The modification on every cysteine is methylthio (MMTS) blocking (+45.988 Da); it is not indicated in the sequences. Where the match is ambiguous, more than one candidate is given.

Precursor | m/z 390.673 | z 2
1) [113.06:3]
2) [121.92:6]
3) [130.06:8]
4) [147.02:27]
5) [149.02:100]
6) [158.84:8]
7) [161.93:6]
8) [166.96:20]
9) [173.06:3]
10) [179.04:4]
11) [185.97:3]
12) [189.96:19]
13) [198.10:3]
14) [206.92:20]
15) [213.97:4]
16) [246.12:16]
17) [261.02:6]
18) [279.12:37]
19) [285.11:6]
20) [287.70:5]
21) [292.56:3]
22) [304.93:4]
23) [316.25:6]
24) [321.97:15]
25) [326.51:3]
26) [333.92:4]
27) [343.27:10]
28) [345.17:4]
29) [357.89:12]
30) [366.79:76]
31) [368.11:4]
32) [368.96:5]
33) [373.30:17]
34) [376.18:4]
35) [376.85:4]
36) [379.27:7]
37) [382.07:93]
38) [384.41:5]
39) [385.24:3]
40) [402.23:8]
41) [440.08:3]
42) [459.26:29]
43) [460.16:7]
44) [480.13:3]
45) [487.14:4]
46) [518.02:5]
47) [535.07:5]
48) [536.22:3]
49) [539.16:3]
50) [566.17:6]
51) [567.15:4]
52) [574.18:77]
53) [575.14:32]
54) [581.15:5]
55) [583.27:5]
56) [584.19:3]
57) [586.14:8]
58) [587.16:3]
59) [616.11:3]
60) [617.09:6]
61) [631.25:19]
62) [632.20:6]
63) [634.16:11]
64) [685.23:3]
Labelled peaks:
- y1 +K, 147.02
- y2 +V, 246.12
- y3 +V, 345.17
- y4 +G, 402.23
- y5 +G, 459.26
- y6 +D, 574.18
- y7 +G, 631.25
- b2 +CG, 206.92
- b3 +D, 321.97
- b6 +GGV, 535.07
- b7 +V, 634.16
- y1-NH3, 130.06
- b2-NH3, 189.96
- b7-H2O, 616.11
- a1, 121.92
- a2, 179.04
- parent-H2O²⁺, 382.07
- y5 iso1, 460.16
- y6 iso1, 575.14
- y7 iso1, 632.20
First choice: CGDGGVVK [0.99]
Molecular formula: C30H53N9O11S2
Explained intensity: 48%
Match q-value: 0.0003
Measured neutral mass: 779.331 Da
Residues the ladder does not order: none

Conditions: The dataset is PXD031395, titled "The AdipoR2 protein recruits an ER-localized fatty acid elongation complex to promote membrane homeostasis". Species listed for the study: Caenorhabditis elegans and Homo sapiens. Sample conditions: material: whole worms; extract: anti-HA immunoprecipitate; method: Orbitrap Fusion, CID ion trap. The protease here was trypsin. How were the ions fragmented? By CID. Fragment masses are of low resolution, good to about 0.5 m/z.